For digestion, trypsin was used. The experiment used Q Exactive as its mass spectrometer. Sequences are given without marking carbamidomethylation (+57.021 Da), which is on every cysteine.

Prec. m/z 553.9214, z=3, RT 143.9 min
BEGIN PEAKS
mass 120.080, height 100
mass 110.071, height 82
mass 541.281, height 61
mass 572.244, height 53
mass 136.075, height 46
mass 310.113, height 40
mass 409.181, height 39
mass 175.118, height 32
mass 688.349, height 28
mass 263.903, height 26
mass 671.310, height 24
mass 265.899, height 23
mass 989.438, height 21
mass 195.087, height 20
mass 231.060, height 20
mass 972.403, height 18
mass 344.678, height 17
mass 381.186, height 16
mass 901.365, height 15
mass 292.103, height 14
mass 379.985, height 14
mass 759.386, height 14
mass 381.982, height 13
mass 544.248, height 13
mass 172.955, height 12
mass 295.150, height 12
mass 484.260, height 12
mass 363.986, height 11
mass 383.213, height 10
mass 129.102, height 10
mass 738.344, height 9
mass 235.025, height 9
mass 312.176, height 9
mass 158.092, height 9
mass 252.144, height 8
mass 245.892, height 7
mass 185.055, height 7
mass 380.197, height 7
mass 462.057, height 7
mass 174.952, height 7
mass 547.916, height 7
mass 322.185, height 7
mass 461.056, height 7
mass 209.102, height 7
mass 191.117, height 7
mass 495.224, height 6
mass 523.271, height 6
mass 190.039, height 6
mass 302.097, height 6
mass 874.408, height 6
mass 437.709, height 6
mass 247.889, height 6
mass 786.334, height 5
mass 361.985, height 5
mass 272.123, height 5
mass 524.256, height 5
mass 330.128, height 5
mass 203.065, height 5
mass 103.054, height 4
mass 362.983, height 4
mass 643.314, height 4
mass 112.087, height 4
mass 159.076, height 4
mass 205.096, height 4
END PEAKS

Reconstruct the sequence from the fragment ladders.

Precursor at m/z 553.9214 and 3+, hence neutral mass 1658.742 Da.

The y ions, taken from the C-terminus, build up from water plus a proton (19.018):
y1 175.118: +156.100 = R
y2 312.176: +137.058 = H
y3 383.213: +71.037 = A
y4 484.260: +101.047 = T
y5 541.281: +57.021 = G
y6 688.349: +147.068 = F
y7 759.386: +71.037 = A
y8 874.408: +115.022 = D
y9 989.438: +115.030 = maybe D
Delta mass, final y ion to intact peptide (MH+): 670.31 = an unassigned stretch

We read the b series from the N-terminus, starting from a proton (1.007):
b2 195.087: +194.080 = a gap (could be G + H, in either order)
b3 310.113: +115.026 = D
b4 409.181: +99.068 = V
b5 572.244: +163.063 = Y
b6 671.310: +99.066 = V
b7 786.334: +115.024 = maybe D
b8 901.365: +115.031 = D
b9 972.403: +71.038 = A

Together the steps give {194.080}DVYV{115.024}DAFGTAHR, with each open stretch written as its mass.

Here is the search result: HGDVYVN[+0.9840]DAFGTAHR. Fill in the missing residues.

HG accounts for the 194.080 gap (calc. 194.080).
N[+0.9840] accounts for the 115.024 gap (calc. 115.027).
Total: 1658.744 Da calculated, 1658.742 Da from the precursor.

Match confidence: 99%
Assignments:
ion	m/z
immonium H	110.071
immonium R-NH3	112.087
immonium F	120.080
immonium Y	136.075
y1-NH3	158.092
int(GT)	159.076
y1	175.118
b2	195.087
int(N[+0.9840]D-CO)	203.065
b4(2+)	205.096
int(AH)	209.102
int(N[+0.9840]D)	231.060
int(GDV)	272.123
b3-H2O	292.103
y2-NH3	295.150
int(N[+0.9840]DA)	302.097
b3	310.113
y2	312.176
int(VN[+0.9840]D)	330.128
y6(2+)	344.678
y7(2+)	380.197
a4	381.186
y3	383.213
b4	409.181
y8(2+)	437.709
y4	484.260
y9(2+)	495.224
y5-H2O	523.271
y5-NH3	524.256
y5	541.281
a5	544.248
parent-H2O(3+)	547.916
b5	572.244
a6	643.314
b6	671.310
y6	688.349
y7	759.386
b7	786.334
y8	874.408
b8	901.365
b9	972.403
y9	989.438